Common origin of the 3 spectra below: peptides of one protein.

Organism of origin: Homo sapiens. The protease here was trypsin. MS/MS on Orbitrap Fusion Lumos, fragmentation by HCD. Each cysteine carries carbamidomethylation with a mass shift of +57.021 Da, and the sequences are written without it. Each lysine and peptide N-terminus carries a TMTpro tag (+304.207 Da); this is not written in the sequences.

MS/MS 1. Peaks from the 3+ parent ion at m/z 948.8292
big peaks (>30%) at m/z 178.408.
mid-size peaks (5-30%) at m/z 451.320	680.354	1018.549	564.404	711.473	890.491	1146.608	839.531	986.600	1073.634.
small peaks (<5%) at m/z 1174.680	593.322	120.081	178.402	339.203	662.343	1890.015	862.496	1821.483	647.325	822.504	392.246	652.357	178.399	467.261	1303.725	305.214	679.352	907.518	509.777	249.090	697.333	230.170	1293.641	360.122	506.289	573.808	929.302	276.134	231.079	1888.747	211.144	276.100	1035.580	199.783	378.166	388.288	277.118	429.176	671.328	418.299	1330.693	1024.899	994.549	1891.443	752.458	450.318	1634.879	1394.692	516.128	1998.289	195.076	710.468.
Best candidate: SNSSPLQQM[Oxidation]TFETSFQFLK, probability 99%
Ions assigned:
y1: 451.320
y2: 564.404
y3: 711.473
y4: 839.531
y5: 986.600
y6: 1073.634
y7: 1174.680
y8: 1303.725
b1: 392.246
b2: 506.289
b3: 593.322
b4: 680.354
b6: 890.491
b7: 1018.549
b8: 1146.608
b9: 1293.641
b10: 1394.692
y4-NH3: 822.504
y11-CH4SO: 1634.879
b4-H2O: 662.343
b10-CH4SO: 1330.693
a4: 652.357
a6: 862.496
internal-PL: 211.144
internal-M[Oxidation]T-H2O: 231.079
internal-M[Oxidation]T: 249.090
internal-QM[Oxidation]: 276.100
internal-FQ: 276.134
internal-FE: 277.118
internal-PLQ: 339.203
internal-TFE: 378.166
internal-PLQQ: 467.261
imm F: 120.081
cleaved tag: 305.214

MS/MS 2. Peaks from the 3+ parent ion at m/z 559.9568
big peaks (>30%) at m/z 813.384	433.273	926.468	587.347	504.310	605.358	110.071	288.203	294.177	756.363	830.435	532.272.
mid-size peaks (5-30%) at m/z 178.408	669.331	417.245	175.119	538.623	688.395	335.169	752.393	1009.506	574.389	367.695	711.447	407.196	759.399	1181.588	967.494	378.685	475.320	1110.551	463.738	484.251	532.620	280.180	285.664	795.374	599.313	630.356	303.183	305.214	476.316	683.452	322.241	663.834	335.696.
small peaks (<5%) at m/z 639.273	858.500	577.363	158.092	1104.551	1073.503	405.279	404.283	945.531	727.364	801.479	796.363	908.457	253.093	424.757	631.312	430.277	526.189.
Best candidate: QATM[Oxidation]LGSHDELR, probability 99%
Ions assigned:
y1: 175.119
y2: 288.203
y3: 417.245
y4: 532.272
y5: 669.331
y5^2+: 335.169
y6: 756.363
y6^2+: 378.685
y7: 813.384
y7^2+: 407.196
y8: 926.468
y8^2+: 463.738
y9: 1073.503
b1: 433.273
b2: 504.310
b3: 605.358
b4: 752.393
b9^2+: 631.312
y1-NH3: 158.092
y7-H2O: 795.374
y7-NH3: 796.363
y8-H2O: 908.457
y9-CH4SO: 1009.506
y10-CH4SO: 1110.551
y11-CH4SO: 1181.588
b3-H2O: 587.347
b4-CH4SO: 688.395
b5-CH4SO: 801.479
b6-CH4SO: 858.500
b7-CH4SO: 945.531
a1: 405.279
a2: 476.316
a3: 577.363
prec-CH4SO^3+: 538.623
internal-HD: 253.093
imm H: 110.071
cleaved tag: 305.214

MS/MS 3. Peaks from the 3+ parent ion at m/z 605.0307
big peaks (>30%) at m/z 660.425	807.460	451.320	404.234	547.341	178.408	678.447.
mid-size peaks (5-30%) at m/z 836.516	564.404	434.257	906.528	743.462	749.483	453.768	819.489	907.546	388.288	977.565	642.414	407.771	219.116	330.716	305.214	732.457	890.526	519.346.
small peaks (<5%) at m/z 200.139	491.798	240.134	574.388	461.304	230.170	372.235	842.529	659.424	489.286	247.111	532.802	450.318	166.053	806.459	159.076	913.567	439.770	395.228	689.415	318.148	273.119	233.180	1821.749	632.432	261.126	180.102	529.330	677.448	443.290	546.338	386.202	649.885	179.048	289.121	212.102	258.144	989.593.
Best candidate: EILM[Oxidation]VASANIK, probability 99%
Ions assigned:
y1: 451.320
y2: 564.404
y3: 678.447
y4: 749.483
y5: 836.516
y6: 907.546
b1: 434.257
b2: 547.341
b3: 660.425
b4: 807.460
b5: 906.528
b6: 977.565
y4-NH3: 732.457
y5-NH3: 819.489
y6-NH3: 890.526
y7-NH3: 989.593
b2-H2O: 529.330
b3-H2O: 642.414
b4-CH4SO: 743.462
b5-CH4SO: 842.529
b6-CH4SO: 913.567
a2: 519.346
a3: 632.432
internal-AS: 159.076
internal-M[Oxidation]V-CO: 219.116
internal-VAS-H2O: 240.134
internal-M[Oxidation]V: 247.111
internal-VAS: 258.144
internal-LM[Oxidation]: 261.126
internal-SAN: 273.119
internal-M[Oxidation]VA: 318.148
internal-SANI: 386.202
cleaved tag: 305.214

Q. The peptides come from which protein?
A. DNA-directed RNA polymerase I subunit RPA1 (POLR1A, O95602).